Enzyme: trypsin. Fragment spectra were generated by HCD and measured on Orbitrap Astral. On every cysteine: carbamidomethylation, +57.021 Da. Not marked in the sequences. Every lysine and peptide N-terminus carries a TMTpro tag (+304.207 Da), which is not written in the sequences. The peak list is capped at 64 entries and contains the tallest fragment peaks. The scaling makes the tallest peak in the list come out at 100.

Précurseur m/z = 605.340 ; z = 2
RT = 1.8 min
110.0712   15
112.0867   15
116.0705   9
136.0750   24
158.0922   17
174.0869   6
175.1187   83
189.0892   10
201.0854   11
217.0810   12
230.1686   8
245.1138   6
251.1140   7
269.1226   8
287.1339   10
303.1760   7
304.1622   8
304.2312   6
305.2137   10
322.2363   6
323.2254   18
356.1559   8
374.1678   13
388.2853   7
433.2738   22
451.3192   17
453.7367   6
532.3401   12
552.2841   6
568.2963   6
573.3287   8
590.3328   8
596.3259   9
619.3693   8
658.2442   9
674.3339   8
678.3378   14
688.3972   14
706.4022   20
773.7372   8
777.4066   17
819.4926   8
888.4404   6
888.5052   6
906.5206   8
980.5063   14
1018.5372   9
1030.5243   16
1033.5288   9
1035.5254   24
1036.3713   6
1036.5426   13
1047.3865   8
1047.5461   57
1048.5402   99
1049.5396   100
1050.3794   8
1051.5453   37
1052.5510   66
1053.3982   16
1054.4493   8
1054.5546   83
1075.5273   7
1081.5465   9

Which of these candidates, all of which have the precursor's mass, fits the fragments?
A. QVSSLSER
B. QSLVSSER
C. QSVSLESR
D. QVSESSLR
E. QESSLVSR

Option A.

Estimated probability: 0.99
Identified fragments:
112.0867	immonium R-17
158.0922	y1-17
175.1187	y1
287.1339	y2-17
304.1622	y2
305.2137	whole tag
374.1678	y3-17
433.2738	b1
532.3401	b2
596.3259	precursor-18(2+)
619.3693	b3
678.3378	y6
688.3972	b4-18
706.4022	b4
777.4066	y7
819.4926	b5
888.5052	b6-18
906.5206	b6
1018.5372	b7-17